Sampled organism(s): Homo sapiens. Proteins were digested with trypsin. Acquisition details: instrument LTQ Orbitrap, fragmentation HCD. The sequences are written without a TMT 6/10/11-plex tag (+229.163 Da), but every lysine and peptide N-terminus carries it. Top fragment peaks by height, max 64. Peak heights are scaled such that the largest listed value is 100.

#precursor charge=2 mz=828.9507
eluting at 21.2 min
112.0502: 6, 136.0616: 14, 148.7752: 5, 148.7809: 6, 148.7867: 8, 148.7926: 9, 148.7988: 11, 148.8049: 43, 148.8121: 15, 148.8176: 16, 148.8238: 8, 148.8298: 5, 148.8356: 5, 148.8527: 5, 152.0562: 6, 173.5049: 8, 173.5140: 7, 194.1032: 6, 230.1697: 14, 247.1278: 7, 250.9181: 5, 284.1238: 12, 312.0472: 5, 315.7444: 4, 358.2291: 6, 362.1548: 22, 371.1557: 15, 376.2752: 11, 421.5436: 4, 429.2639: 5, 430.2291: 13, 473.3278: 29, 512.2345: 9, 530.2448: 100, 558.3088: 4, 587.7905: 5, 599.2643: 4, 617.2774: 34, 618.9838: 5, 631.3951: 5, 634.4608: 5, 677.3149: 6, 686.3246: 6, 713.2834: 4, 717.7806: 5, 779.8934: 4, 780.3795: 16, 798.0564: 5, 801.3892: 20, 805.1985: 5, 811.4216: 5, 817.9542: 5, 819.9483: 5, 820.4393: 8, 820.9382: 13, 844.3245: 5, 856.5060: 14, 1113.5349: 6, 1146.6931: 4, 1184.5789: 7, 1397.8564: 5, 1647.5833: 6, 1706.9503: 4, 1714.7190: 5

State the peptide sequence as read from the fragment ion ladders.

Since the precursor at m/z 828.9507 has charge 2+, its neutral mass is 1655.887 Da.

y ions in order from the C-terminus, measured from water plus a proton (19.018):
y1 376.2752: +357.2574 = K(+229.16)
y2 473.3278: +97.0526 = P
y4 631.3951: +158.0673 = possibly A + S, or G + T
y6 856.5060: +225.1109 = possibly P + Q
The last y ion falls 800.39 short of MH+, which corresponds to an open gap

Start at 1.007 (a proton) and follow the b series from the N-terminus:
b1 358.2291: +357.2218 = Q with the terminal +229.16
b2 429.2639: +71.0348 = A
b3 558.3088: +129.0449 = E
b5 801.3892: +243.0804 = possibly D + Q, or E + N
b? 1113.5349: +312.1457 = an open gap
b? 1184.5789: +71.0440 = A
Beyond the last b ion, up to the whole peptide (MH+, less water): 454.30 = possibly K(+229.16) + P

From b 1113.5349, y 631.3951 and the neutral mass: 87.03 = S

Partial sequence: QAE[243.0804][225.1109]SAPK.

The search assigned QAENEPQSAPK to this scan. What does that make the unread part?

243.0804 = NE (calculated 243.086)
225.1109 = PQ (calculated 225.111)
Its calculated mass is 1655.888 Da, and the precursor gives 1655.887.

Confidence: almost certain
Fragment annotation: 376.28 is y1 | 473.33 is y2 | 631.40 is y4 | 856.51 is y6 | 358.23 is b1 | 429.26 is b2 | 558.31 is b3 | 801.39 is b5 | 1113.53 is b8 | 1184.58 is b9 | 819.95 is precursor-H2O²⁺ | 820.44 is precursor-NH3²⁺ | 230.17 is whole tag | 820.94 is precursor-NH3²⁺ M+1